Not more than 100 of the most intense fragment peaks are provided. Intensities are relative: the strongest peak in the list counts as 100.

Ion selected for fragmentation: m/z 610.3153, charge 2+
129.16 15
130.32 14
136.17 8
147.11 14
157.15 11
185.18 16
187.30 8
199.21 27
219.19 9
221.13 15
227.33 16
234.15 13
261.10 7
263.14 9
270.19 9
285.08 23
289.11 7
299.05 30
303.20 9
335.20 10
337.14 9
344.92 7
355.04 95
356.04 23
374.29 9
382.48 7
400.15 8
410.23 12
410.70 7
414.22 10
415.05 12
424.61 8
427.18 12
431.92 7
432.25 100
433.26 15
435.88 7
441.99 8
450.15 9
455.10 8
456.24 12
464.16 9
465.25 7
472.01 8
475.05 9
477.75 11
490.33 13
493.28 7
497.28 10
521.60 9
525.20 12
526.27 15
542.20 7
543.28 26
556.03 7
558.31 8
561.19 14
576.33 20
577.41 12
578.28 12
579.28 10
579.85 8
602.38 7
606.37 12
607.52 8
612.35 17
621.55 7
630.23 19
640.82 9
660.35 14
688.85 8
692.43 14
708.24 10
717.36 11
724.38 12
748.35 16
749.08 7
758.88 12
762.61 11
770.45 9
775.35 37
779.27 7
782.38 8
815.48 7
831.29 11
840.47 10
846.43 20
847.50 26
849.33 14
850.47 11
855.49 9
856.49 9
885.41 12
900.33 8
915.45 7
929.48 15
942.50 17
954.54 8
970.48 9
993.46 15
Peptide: LLM[+15.9949]ADVEPTSK
Reliability: very strong
Chemical formula: C52H90N12O19S
Matched intensity: 26%
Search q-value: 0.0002
Source protein: Oxidoreductase, molybdopterin binding (Tery_0060, Q11AA1)
Position in protein: 167-177
Taxon: Trichodesmium erythraeum
Neutral mass: 1218.616 Da
Residues the ladder does not order: none
Ions assigned: y1 (147.11) | y2 (234.15) | y3 (335.20) | y4 (432.25) | y5 (561.19) | y6 (660.35) | y7 (775.35) | y8 (846.43) | y9 (993.46) | y9++ (497.28) | b2 (227.33) | b3 (374.29) | b8 (885.41) | y4-H2O (414.22) | b4-H2O (427.18) | b5-H2O (542.20) | a2 (199.21) | y4 M+1 (433.26)

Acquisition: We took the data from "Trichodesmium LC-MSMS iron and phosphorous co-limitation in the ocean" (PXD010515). Organism of origin: Trichodesmium erythraeum IMS101. Sample details: strain: IMS101. Digestion protease: trypsin. These spectra were measured on Orbitrap Fusion. The fragment scans are low resolution (about ±0.5 m/z).